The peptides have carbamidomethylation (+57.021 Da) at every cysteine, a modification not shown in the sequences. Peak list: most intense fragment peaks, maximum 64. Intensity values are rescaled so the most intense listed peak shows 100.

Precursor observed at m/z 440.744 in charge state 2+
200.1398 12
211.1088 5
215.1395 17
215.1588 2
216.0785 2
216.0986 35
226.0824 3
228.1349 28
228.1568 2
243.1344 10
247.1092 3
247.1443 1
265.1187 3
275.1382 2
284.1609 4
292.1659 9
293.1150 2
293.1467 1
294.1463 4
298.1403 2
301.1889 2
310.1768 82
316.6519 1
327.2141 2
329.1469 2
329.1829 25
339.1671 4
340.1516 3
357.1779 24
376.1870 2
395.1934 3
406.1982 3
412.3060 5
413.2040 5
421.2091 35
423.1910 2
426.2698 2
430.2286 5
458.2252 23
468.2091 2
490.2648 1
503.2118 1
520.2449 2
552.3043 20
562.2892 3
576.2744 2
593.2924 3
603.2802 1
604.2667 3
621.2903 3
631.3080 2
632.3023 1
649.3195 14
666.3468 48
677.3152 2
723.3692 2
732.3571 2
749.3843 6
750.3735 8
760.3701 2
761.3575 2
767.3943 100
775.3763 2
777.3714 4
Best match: ITNLEYK, 0.60
Precursor neutral mass: 879.473 Da
Annotated peaks: 200.1398: int(NL-CO), 215.1395: b(2)+, 216.0986: int(TN), 228.1349: int(NL), 243.1344: int(LE), 265.1187: int(EY-CO), 292.1659: y(2)-H2O+, 293.1150: int(EY), 293.1467: y(2)-NH3+, 301.1889: a(3)+, 310.1768: y(2)+, 329.1829: b(3)+, 339.1671: int(NLE-H2O), 357.1779: int(NLE), 406.1982: int(LEY), 421.2091: y(3)-H2O+, 458.2252: int(TNLE), 520.2449: int(NLEY), 552.3043: y(4)+, 649.3195: y(5)-NH3+, 666.3468: y(5)+, 749.3843: y(6)-H2O+, 750.3735: y(6)-NH3+, 767.3943: y(6)+

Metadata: Organism: Galleria mellonella. Sample conditions: material: saliva; time: larva; medium: beeswax. Proteins were subjected to digestion with trypsin. The peptides were measured on Q Exactive HF.